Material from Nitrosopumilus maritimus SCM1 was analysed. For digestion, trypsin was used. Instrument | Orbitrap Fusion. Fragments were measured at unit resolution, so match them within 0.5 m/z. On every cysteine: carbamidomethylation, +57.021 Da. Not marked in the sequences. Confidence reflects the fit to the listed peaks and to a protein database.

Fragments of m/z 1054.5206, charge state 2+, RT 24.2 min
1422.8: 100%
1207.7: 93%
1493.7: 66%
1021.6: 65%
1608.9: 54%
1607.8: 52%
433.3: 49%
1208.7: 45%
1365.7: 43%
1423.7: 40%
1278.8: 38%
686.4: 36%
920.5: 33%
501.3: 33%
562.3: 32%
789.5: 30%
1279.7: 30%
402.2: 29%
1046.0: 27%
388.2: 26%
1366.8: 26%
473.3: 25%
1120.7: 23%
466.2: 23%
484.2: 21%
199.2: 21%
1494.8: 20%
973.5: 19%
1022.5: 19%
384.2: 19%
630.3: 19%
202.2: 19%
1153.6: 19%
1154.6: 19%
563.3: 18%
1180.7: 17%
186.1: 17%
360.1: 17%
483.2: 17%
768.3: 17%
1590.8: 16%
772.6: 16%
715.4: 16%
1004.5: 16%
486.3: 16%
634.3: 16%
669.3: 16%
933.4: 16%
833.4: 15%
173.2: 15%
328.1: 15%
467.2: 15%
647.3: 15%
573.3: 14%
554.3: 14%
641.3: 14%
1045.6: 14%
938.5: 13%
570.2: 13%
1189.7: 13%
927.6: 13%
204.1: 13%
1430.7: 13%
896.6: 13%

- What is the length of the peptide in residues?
  21 amino acid residues.

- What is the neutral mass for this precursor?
  M = (m/z − 1.00728) × 2 = 2107.027 Da.

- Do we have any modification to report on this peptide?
  None to report.

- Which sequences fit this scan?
  LSSNVNAGSASVTMNLETQGK 0.99

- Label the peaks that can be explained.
  173.2 (a2+) | 186.1 (y2-H2O+) | 204.1 (y2+) | 384.2 (b4-H2O+) | 402.2 (b4+) | 433.3 (y4+) | 473.3 (a5+) | 483.2 (b5-H2O+) | 484.2 (b5-NH3+) | 501.3 (b5+) | 562.3 (y5+) | 669.3 (b7-NH3+) | 686.4 (b7+) | 715.4 (a8+) | 789.5 (y7+) | 920.5 (y8+) | 1004.5 (y9-NH3+) | 1021.6 (y9+) | 1022.5 (y9+ 13C) | 1045.6 (parent-H2O++) | 1120.7 (y10+) | 1189.7 (y11-H2O+) | 1207.7 (y11+) | 1208.7 (y11+ 13C) | 1278.8 (y12+) | 1279.7 (y12+ 13C) | 1365.7 (y13+) | 1366.8 (y13+ 13C) | 1422.8 (y14+) | 1423.7 (y14+ 13C) | 1493.7 (y15+) | 1494.8 (y15+ 13C) | 1590.8 (y16-NH3+) | 1607.8 (y16+) | 1608.9 (y16+ 13C)